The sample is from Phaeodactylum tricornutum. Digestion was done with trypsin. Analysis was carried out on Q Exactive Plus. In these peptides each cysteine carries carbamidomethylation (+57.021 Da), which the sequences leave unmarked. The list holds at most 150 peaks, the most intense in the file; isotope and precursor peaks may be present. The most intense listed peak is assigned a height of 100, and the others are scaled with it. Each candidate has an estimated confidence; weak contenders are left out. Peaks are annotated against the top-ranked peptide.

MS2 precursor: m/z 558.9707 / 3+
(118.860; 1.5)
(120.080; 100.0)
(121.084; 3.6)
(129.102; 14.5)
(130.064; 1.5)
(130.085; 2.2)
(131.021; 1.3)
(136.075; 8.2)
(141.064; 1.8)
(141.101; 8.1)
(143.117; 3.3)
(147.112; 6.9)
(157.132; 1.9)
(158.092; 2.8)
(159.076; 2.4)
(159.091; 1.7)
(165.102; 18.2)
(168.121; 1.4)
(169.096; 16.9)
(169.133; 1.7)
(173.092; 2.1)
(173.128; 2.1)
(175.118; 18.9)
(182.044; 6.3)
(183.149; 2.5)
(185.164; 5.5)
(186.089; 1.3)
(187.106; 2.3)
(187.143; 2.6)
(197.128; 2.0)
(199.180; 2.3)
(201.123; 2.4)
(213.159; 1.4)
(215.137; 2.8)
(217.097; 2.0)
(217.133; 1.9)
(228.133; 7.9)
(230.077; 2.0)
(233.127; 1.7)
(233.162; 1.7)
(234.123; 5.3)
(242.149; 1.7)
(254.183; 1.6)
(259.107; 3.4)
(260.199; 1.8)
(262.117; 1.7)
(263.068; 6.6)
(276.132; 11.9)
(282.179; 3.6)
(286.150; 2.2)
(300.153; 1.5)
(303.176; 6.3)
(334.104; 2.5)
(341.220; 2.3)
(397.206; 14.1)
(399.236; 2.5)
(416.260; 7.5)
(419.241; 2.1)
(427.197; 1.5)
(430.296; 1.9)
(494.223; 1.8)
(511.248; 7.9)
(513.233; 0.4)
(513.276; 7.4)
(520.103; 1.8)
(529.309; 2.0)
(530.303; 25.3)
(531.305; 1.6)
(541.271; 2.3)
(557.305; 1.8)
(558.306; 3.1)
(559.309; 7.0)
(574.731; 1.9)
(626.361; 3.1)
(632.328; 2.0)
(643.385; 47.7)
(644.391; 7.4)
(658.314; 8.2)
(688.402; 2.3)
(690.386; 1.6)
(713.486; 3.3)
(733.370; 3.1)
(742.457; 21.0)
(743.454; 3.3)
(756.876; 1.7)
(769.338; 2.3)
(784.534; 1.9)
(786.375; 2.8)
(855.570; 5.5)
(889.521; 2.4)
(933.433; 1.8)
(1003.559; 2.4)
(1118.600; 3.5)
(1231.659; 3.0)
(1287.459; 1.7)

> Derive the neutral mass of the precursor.
1673.890 Da, i.e. (m/z − 1.00728) × 3.

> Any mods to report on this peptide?
None to report.

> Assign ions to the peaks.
{"120.08": "imm F", "121.08": "imm F isotope", "141.10": "int. PA-CO", "158.09": "y1-NH3", "169.10": "int. PA", "175.12": "y1", "185.16": "int. VL-CO", "213.16": "int. VL", "228.13": "int. LN", "230.08": "int. DN", "234.12": "int. NF-CO", "242.15": "int. LQ", "259.11": "b2-NH3", "262.12": "int. NF", "276.13": "b2", "282.18": "int. PAI", "286.15": "y2-NH3", "300.15": "int. AID", "303.18": "y2", "397.21": "int. PAID", "399.24": "y3-NH3", "416.26": "y3", "427.20": "b4-NH3", "511.25": "int. PAIDN", "513.28": "y4-NH3", "529.31": "a5", "530.30": "y4", "531.31": "y4 isotope", "557.31": "b5", "626.36": "y5-NH3", "643.39": "y5", "644.39": "y5 isotope", "658.31": "int. PAIDNF", "742.46": "y6", "743.45": "y6 isotope", "769.34": "b7-NH3", "786.38": "b7", "889.52": "y7", "933.43": "b8", "1003.56": "y8", "1118.60": "y9", "1231.66": "y10"}

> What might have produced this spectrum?
FQPAIDNFVLNLQR [very strong, 99%]

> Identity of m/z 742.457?
m/z 742.457 represents y6, namely the last 6 residues (VLNLQR), charge 1+.

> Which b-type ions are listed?
b2, b5, b7 and b8.

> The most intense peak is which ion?
The signal at m/z 120.080 corresponds to imm F, namely the immonium ion of phenylalanine.